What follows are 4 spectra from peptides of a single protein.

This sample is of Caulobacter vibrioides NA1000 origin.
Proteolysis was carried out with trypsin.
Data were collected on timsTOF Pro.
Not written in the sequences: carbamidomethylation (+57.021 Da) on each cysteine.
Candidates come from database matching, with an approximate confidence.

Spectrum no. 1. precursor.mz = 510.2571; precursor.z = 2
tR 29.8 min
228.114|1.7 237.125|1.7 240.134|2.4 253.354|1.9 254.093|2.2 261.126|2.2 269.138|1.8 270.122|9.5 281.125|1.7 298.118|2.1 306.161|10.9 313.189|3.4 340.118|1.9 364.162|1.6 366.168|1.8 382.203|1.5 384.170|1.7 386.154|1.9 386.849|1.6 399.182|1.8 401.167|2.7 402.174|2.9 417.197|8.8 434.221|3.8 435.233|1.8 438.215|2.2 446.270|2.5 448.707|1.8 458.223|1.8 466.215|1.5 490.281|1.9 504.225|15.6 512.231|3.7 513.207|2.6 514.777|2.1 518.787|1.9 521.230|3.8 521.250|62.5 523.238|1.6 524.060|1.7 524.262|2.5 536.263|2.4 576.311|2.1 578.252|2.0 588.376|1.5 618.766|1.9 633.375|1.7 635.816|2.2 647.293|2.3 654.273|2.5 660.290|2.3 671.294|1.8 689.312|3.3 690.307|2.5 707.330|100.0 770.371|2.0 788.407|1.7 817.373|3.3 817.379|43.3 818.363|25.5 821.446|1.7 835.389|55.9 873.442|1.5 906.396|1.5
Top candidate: ALQWSQMR (0.99)
Peak assignments:
228.114|1.7 [?] 237.125|1.7 [?] 240.134|2.4 [?] 253.354|1.9 [?] 254.093|2.2 [?] 261.126|2.2 [y4 2+] 269.138|1.8 [?] 270.122|9.5 [?] 281.125|1.7 [?] 298.118|2.1 [?] 306.161|10.9 [y2] 313.189|3.4 [b3] 340.118|1.9 [?] 364.162|1.6 [?] 366.168|1.8 [?] 382.203|1.5 [?] 384.170|1.7 [?] 386.154|1.9 [?] 386.849|1.6 [?] 399.182|1.8 [?] 401.167|2.7 [?] 402.174|2.9 [?] 417.197|8.8 [y3-NH3] 434.221|3.8 [y3] 435.233|1.8 [?] 438.215|2.2 [?] 446.270|2.5 [?] 448.707|1.8 [?] 458.223|1.8 [?] 466.215|1.5 [?] 490.281|1.9 [?] 504.225|15.6 [y4-NH3] 512.231|3.7 [?] 513.207|2.6 [?] 514.777|2.1 [?] 518.787|1.9 [?] 521.230|3.8 [?] 521.250|62.5 [y4] 523.238|1.6 [?] 524.060|1.7 [?] 524.262|2.5 [?] 536.263|2.4 [?] 576.311|2.1 [?] 578.252|2.0 [?] 588.376|1.5 [?] 618.766|1.9 [?] 633.375|1.7 [?] 635.816|2.2 [?] 647.293|2.3 [?] 654.273|2.5 [?] 660.290|2.3 [?] 671.294|1.8 [?] 689.312|3.3 [y5-H2O] 690.307|2.5 [y5-NH3] 707.330|100.0 [y5] 770.371|2.0 [?] 788.407|1.7 [?] 817.373|3.3 [?] 817.379|43.3 [y6-H2O] 818.363|25.5 [y6-NH3] 821.446|1.7 [?] 835.389|55.9 [y6] 873.442|1.5 [?] 906.396|1.5 [?]

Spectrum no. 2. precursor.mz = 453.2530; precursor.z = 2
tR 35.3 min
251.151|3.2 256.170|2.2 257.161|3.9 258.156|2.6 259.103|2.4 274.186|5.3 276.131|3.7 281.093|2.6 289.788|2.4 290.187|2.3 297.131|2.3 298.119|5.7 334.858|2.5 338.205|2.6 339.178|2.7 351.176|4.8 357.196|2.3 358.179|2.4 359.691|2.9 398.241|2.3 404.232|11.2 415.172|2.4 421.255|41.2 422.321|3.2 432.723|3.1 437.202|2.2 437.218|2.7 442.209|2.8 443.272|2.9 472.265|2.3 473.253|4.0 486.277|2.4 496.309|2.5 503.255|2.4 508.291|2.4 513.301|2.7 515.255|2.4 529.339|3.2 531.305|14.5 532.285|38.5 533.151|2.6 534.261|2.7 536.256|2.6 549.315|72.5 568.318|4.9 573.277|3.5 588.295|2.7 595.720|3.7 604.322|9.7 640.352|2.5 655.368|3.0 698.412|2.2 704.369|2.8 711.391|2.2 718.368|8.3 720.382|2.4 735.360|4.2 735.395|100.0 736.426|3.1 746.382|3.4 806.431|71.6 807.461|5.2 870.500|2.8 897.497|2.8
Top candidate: VAWQFVR (0.99)
Peak assignments:
251.151|3.2 [?] 256.170|2.2 [?] 257.161|3.9 [y2-NH3] 258.156|2.6 [?] 259.103|2.4 [?] 274.186|5.3 [y2] 276.131|3.7 [?] 281.093|2.6 [?] 289.788|2.4 [?] 290.187|2.3 [?] 297.131|2.3 [?] 298.119|5.7 [?] 334.858|2.5 [?] 338.205|2.6 [?] 339.178|2.7 [b3-H2O] 351.176|4.8 [?] 357.196|2.3 [b3] 358.179|2.4 [?] 359.691|2.9 [y5-NH3 2+] 398.241|2.3 [?] 404.232|11.2 [y3-NH3] 415.172|2.4 [?] 421.255|41.2 [y3] 422.321|3.2 [?] 432.723|3.1 [?] 437.202|2.2 [?] 437.218|2.7 [?] 442.209|2.8 [?] 443.272|2.9 [?] 472.265|2.3 [?] 473.253|4.0 [?] 486.277|2.4 [?] 496.309|2.5 [?] 503.255|2.4 [?] 508.291|2.4 [?] 513.301|2.7 [?] 515.255|2.4 [?] 529.339|3.2 [?] 531.305|14.5 [y4-H2O] 532.285|38.5 [y4-NH3] 533.151|2.6 [?] 534.261|2.7 [?] 536.256|2.6 [?] 549.315|72.5 [y4] 568.318|4.9 [?] 573.277|3.5 [?] 588.295|2.7 [?] 595.720|3.7 [?] 604.322|9.7 [?] 640.352|2.5 [?] 655.368|3.0 [?] 698.412|2.2 [?] 704.369|2.8 [?] 711.391|2.2 [?] 718.368|8.3 [y5-NH3] 720.382|2.4 [?] 735.360|4.2 [?] 735.395|100.0 [y5] 736.426|3.1 [?] 746.382|3.4 [?] 806.431|71.6 [y6] 807.461|5.2 [?] 870.500|2.8 [?] 897.497|2.8 [?]

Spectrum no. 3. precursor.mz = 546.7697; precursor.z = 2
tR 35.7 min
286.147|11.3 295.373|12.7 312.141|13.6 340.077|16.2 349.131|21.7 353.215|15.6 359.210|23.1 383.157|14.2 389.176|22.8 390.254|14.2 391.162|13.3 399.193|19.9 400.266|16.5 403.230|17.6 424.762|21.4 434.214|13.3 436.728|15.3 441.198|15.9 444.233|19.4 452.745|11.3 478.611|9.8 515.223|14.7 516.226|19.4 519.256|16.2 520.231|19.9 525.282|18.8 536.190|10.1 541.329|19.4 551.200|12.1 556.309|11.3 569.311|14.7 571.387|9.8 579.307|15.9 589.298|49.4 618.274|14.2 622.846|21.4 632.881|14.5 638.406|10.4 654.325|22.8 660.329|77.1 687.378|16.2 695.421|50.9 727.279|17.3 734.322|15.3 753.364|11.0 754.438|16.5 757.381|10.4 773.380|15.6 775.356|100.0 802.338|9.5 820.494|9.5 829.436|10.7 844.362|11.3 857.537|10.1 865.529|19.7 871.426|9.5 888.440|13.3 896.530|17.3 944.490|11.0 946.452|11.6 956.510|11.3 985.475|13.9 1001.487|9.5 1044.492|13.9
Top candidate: FGLDAADLDR (0.99)
Peak assignments:
286.147|11.3 [y5-H2O 2+] 295.373|12.7 [?] 312.141|13.6 [?] 340.077|16.2 [?] 349.131|21.7 [?] 353.215|15.6 [?] 359.210|23.1 [?] 383.157|14.2 [?] 389.176|22.8 [?] 390.254|14.2 [?] 391.162|13.3 [?] 399.193|19.9 [?] 400.266|16.5 [?] 403.230|17.6 [y3] 424.762|21.4 [?] 434.214|13.3 [?] 436.728|15.3 [?] 441.198|15.9 [?] 444.233|19.4 [?] 452.745|11.3 [?] 478.611|9.8 [?] 515.223|14.7 [?] 516.226|19.4 [?] 519.256|16.2 [?] 520.231|19.9 [?] 525.282|18.8 [?] 536.190|10.1 [?] 541.329|19.4 [?] 551.200|12.1 [?] 556.309|11.3 [?] 569.311|14.7 [?] 571.387|9.8 [?] 579.307|15.9 [?] 589.298|49.4 [y5] 618.274|14.2 [?] 622.846|21.4 [?] 632.881|14.5 [?] 638.406|10.4 [?] 654.325|22.8 [?] 660.329|77.1 [y6] 687.378|16.2 [?] 695.421|50.9 [?] 727.279|17.3 [?] 734.322|15.3 [?] 753.364|11.0 [?] 754.438|16.5 [?] 757.381|10.4 [?] 773.380|15.6 [?] 775.356|100.0 [y7] 802.338|9.5 [?] 820.494|9.5 [?] 829.436|10.7 [?] 844.362|11.3 [?] 857.537|10.1 [?] 865.529|19.7 [?] 871.426|9.5 [?] 888.440|13.3 [y8] 896.530|17.3 [?] 944.490|11.0 [?] 946.452|11.6 [?] 956.510|11.3 [?] 985.475|13.9 [?] 1001.487|9.5 [?] 1044.492|13.9 [?]

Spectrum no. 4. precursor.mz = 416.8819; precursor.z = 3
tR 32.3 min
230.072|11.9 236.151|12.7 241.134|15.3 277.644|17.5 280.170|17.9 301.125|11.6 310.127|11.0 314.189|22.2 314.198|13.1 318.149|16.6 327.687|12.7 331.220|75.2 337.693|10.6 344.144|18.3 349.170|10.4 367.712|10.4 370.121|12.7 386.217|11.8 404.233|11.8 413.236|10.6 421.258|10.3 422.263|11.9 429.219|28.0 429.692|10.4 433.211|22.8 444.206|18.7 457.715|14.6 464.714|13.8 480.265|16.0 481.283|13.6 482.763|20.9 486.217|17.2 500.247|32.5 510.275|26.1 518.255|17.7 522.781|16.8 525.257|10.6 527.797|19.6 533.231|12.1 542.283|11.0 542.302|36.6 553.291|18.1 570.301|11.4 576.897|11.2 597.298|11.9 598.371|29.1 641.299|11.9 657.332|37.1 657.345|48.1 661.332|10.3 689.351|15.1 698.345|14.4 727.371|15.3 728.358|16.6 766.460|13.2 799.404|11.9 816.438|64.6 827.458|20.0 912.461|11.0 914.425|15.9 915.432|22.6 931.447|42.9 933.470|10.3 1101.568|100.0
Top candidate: FGLDAADLDRR (0.99)
Peak assignments:
230.072|11.9 [?] 236.151|12.7 [?] 241.134|15.3 [?] 277.644|17.5 [?] 280.170|17.9 [y4 2+] 301.125|11.6 [?] 310.127|11.0 [?] 314.189|22.2 [y2-NH3] 314.198|13.1 [?] 318.149|16.6 [?] 327.687|12.7 [?] 331.220|75.2 [y2] 337.693|10.6 [?] 344.144|18.3 [internal DLD] 349.170|10.4 [?] 367.712|10.4 [?] 370.121|12.7 [?] 386.217|11.8 [?] 404.233|11.8 [?] 413.236|10.6 [?] 421.258|10.3 [?] 422.263|11.9 [?] 429.219|28.0 [y3-NH3] 429.692|10.4 [?] 433.211|22.8 [b4] 444.206|18.7 [?] 457.715|14.6 [y8-NH3 2+] 464.714|13.8 [?] 480.265|16.0 [?] 481.283|13.6 [?] 482.763|20.9 [?] 486.217|17.2 [?] 500.247|32.5 [internal DLDR] 510.275|26.1 [?] 518.255|17.7 [?] 522.781|16.8 [y9 2+] 525.257|10.6 [?] 527.797|19.6 [?] 533.231|12.1 [?] 542.283|11.0 [y10-H2O 2+] 542.302|36.6 [y4-NH3] 553.291|18.1 [?] 570.301|11.4 [?] 576.897|11.2 [?] 597.298|11.9 [?] 598.371|29.1 [?] 641.299|11.9 [?] 657.332|37.1 [y5-NH3] 657.345|48.1 [?] 661.332|10.3 [?] 689.351|15.1 [?] 698.345|14.4 [?] 727.371|15.3 [y6-H2O] 728.358|16.6 [y6-NH3] 766.460|13.2 [?] 799.404|11.9 [y7-NH3] 816.438|64.6 [y7] 827.458|20.0 [?] 912.461|11.0 [?] 914.425|15.9 [y8-NH3] 915.432|22.6 [?] 931.447|42.9 [y8] 933.470|10.3 [?] 1101.568|100.0 [y10]

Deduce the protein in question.
ATP-dependent protease subunit (CCNA_02072, A0A0H3C846).

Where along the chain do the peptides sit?
FGLDAADLDR (236-245), FGLDAADLDRR (236-246), ALQWSQMR (247-254), VAWQFVR (261-267).

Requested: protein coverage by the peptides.
26 of the 279 residues, or 9%.